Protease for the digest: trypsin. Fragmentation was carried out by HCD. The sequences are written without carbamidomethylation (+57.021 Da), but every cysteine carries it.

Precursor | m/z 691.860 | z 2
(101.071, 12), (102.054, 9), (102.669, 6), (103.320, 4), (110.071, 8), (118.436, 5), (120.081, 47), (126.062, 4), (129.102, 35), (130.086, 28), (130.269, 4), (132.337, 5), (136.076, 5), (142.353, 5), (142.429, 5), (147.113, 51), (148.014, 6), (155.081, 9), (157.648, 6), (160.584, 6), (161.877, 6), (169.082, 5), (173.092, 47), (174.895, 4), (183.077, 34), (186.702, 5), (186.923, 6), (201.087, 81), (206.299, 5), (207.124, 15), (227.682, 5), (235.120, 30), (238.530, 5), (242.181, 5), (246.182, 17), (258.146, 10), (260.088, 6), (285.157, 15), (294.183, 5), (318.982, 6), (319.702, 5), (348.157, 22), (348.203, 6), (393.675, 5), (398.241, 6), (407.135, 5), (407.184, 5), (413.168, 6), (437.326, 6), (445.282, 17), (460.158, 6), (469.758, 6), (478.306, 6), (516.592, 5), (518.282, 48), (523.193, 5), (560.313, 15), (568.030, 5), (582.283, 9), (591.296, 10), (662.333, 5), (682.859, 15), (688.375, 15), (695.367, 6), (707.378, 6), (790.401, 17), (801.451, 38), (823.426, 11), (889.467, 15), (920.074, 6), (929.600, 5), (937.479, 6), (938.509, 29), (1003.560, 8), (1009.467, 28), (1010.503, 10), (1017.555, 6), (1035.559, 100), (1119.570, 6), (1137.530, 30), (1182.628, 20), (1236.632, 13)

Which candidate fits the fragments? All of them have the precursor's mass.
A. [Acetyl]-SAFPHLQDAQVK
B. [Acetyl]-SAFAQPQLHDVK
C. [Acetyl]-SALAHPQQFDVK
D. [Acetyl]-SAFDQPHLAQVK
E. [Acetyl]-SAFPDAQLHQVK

Selected: A, [Acetyl]-SAFPHLQDAQVK.

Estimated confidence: 0.99
Peak assignments: 147.113 [y1], 246.182 [y2], 445.282 [y4], 560.313 [y5], 688.375 [y6], 801.451 [y7], 938.509 [y8], 469.758 [y8++], 1035.559 [y9], 518.282 [y9++], 1182.628 [y10], 201.087 [b2], 348.157 [b3], 823.426 [b7], 1009.467 [b9], 1137.530 [b10], 129.102 [y1-H2O], 130.086 [y1-NH3], 1017.555 [y9-H2O], 1236.632 [y11-NH3], 183.077 [b2-H2O], 102.054 [a1], 173.092 [a2], 682.859 [p-H2O++], 207.124 [int. PH-CO], 235.120 [int. PH], 348.203 [int. PHL], 101.071 [immonium Q], 110.071 [immonium H], 120.081 [immonium F]